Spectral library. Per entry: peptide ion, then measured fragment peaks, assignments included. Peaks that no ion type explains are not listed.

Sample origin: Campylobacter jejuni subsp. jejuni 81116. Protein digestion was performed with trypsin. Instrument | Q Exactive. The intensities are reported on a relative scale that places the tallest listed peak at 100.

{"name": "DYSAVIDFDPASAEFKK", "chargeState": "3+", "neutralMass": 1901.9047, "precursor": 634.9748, "MZ": [102.055, 120.081, 136.076, 251.102, 258.145, 276.163, 279.098, 348.120, 366.129, 422.277, 439.243, 456.208, 709.388, 780.427, 877.478, 992.505, 1139.573, 1254.599], "y": [16, 52, 45, 100, 18, 8, 18, 25, 8, 8, 14, 8, 11, 8, 55, 12, 11, 19], "label": ["imm(E)", "imm(F)", "imm(Y)", "a2", "int. SAV", "y4++", "b2", "b3-H2O", "b3", "y3", "y8++", "int. PASAE", "y6", "y7", "y8", "y9", "y10", "y11"]}
Probability: 0.99

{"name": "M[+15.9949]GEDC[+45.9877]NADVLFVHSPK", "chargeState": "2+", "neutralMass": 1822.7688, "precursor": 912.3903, "MZ": [102.055, 110.072, 141.067, 147.113, 177.070, 205.064, 314.170, 331.194, 334.111, 421.223, 468.257, 567.328, 714.394, 827.477, 926.536, 1041.576, 1112.618, 1226.640, 1375.633, 1490.686], "y": [13, 100, 14, 22, 9, 29, 6, 34, 25, 7, 31, 18, 24, 21, 11, 21, 15, 12, 10, 15], "label": ["imm(E)", "imm(H)", "b2-CH4SO", "y1", "a2", "b2", "y3-NH3", "y3", "b3", "int. VHSP", "y4", "y5", "y6", "y7", "y8", "y9", "y10", "y11", "y12", "y13"]}
Probability: 0.99

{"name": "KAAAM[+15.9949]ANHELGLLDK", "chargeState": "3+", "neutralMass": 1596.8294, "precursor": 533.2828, "MZ": [110.072, 129.101, 147.111, 254.149, 262.138, 358.203, 375.220, 406.199, 470.719, 545.328, 547.254, 555.771, 658.404, 664.340, 667.855, 674.333, 699.855, 735.373, 787.458, 924.512, 1109.581], "y": [43, 100, 37, 4, 31, 5, 12, 7, 10, 11, 7, 13, 11, 5, 6, 4, 8, 8, 8, 5, 5], "label": ["imm(H)", "y1-H2O", "y1", "b3-NH3", "y2", "y3-NH3", "y3", "b8++", "b9++", "y5", "b11-NH3++", "b11++", "y6", "y12++", "y13-CH4SO++", "b7", "y13++", "y14++", "y7", "y8", "y10"]}
Probability: 0.99

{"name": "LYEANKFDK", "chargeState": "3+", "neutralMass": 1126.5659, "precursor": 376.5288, "MZ": [102.055, 120.080, 129.101, 136.076, 262.139, 265.118, 293.114, 314.179, 361.695, 391.198, 409.207, 417.211, 426.215, 461.252, 651.344, 722.383, 833.412, 851.431], "y": [6, 10, 40, 100, 10, 18, 8, 3, 2, 3, 11, 6, 3, 4, 4, 13, 4, 7], "label": ["imm(E)", "imm(F)", "y1-H2O", "imm(Y)", "y2", "int. YE-CO", "int. YE", "int. ANK", "y6++", "y3-H2O", "y3", "y7-H2O++", "y7++", "int. ANKF", "y5", "y6", "y7-H2O", "y7"]}
Probability: 0.99